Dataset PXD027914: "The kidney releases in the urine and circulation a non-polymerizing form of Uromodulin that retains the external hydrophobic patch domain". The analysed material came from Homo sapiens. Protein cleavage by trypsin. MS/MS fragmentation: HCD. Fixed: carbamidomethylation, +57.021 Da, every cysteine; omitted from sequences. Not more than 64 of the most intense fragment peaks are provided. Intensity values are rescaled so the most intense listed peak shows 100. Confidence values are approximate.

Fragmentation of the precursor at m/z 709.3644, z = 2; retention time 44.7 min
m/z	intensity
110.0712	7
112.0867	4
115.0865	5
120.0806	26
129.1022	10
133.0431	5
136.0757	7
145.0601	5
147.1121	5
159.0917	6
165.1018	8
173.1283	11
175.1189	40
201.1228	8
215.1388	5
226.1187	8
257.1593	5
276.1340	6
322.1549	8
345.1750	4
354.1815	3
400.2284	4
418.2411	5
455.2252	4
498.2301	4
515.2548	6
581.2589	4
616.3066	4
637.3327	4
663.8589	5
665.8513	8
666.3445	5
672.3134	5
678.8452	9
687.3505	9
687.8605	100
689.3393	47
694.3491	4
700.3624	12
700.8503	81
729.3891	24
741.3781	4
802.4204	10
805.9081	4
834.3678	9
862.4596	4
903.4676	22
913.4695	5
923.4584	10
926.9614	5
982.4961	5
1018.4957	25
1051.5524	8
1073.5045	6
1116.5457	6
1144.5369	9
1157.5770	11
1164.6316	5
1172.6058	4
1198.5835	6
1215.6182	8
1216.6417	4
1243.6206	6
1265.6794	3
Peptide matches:
  [Carbamyl]-TVRDTLPSCAVR (highly likely, 85%)
PTMs: carbamylation on the N-terminus; Molecular formula: C57H100N20O20S; Precursor mass error: -0.1 ppm; Species: Homo sapiens; Observed mass: 1416.714 Da; Residues the ladder does not order: V2-R3, P7-S8
Peaks accounted for:
110.0712	7	?
112.0867	4	imm(R-NH3)
115.0865	5	?
120.0806	26	?
129.1022	10	?
133.0431	5	imm(C(cam))
136.0757	7	?
145.0601	5	b(1)
147.1121	5	?
159.0917	6	?
165.1018	8	?
173.1283	11	?
175.1189	40	y(1)
201.1228	8	?
215.1388	5	int. TL
226.1187	8	b(2)-H2O
257.1593	5	y(2)-NH3
276.1340	6	?
322.1549	8	?
345.1750	4	y(6) 2+
354.1815	3	?
400.2284	4	b(3)
418.2411	5	?
455.2252	4	?
498.2301	4	b(4)-NH3
515.2548	6	b(4)
581.2589	4	?
616.3066	4	b(5)
637.3327	4	y(11) 2+
663.8589	5	?
665.8513	8	?
666.3445	5	?
672.3134	5	y(6)-NH3
678.8452	9	?
687.3505	9	?
687.8605	100	?
689.3393	47	y(6)
694.3491	4	?
700.3624	12	parent-H2O 2+
700.8503	81	parent-NH3 2+
729.3891	24	b(6)
741.3781	4	?
802.4204	10	y(7)
805.9081	4	?
834.3678	9	?
862.4596	4	?
903.4676	22	y(8)
913.4695	5	b(8)
923.4584	10	?
926.9614	5	?
982.4961	5	?
1018.4957	25	y(9)
1051.5524	8	?
1073.5045	6	b(9)
1116.5457	6	a(10)
1144.5369	9	b(10)
1157.5770	11	y(10)-NH3
1164.6316	5	?
1172.6058	4	?
1198.5835	6	?
1215.6182	8	a(11)
1216.6417	4	?
1243.6206	6	b(11)
1265.6794	3	?